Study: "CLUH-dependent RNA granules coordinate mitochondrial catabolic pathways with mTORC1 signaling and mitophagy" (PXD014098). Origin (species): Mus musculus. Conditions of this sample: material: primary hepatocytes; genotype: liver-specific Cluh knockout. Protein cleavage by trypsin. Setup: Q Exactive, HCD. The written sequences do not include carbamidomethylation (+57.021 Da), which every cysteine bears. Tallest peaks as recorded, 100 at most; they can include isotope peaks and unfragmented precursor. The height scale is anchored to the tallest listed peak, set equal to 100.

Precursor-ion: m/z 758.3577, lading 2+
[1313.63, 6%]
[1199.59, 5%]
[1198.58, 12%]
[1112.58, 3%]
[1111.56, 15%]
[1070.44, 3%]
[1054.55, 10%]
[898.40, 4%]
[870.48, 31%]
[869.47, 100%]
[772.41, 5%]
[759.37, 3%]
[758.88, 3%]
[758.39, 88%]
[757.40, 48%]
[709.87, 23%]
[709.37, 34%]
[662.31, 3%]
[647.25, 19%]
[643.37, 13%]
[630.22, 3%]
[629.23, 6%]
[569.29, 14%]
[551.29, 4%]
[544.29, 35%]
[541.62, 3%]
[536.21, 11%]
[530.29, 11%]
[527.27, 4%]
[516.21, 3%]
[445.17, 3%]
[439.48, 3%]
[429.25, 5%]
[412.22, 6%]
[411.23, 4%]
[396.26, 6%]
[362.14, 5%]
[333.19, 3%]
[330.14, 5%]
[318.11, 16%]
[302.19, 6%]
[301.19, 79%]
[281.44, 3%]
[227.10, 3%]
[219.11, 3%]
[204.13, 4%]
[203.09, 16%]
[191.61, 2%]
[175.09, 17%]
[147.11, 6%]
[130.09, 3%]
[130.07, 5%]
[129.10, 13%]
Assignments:
m/z 869.47: y8
m/z 301.19: y3
m/z 870.48: y8 isotope
m/z 647.25: b7
m/z 175.09: a2
m/z 203.09: b2
m/z 318.11: b3
m/z 1111.56: y11
m/z 569.29: int. PQ(+0.98)LTQ
m/z 129.10: y1-18
m/z 643.37: y6
m/z 1198.58: y12
m/z 530.29: y5
m/z 1054.55: y10
m/z 629.23: b7-18
m/z 412.22: y4-17
m/z 1313.63: y13
m/z 302.19: y3 isotope
m/z 147.11: y1
m/z 330.14: int. SGGQ
m/z 429.25: y4
m/z 1199.59: y12 isotope
m/z 772.41: y7
m/z 204.13: y2
m/z 411.23: y4-18
m/z 1112.58: y11 isotope
m/z 1070.44: b11-17
m/z 227.10: int. PQ(+0.98)
m/z 130.09: y1-17
m/z 630.22: b7-17
Assignment: MADSGGQPQ(+0.98)LTQPGK [98%]
PTMs: deamidation on Q9
Formula: C62H102N18O24S
Calculated monoisotopic mass: 1514.7035 Da
Mass error: -1.8 ppm
Intensity explained: 59%
Backbone bonds with an ion: 12 of 14
Protein's organism: Mus musculus
Observed mass: 1514.701 Da
Order taken from the database: M1-A2, G6-Q7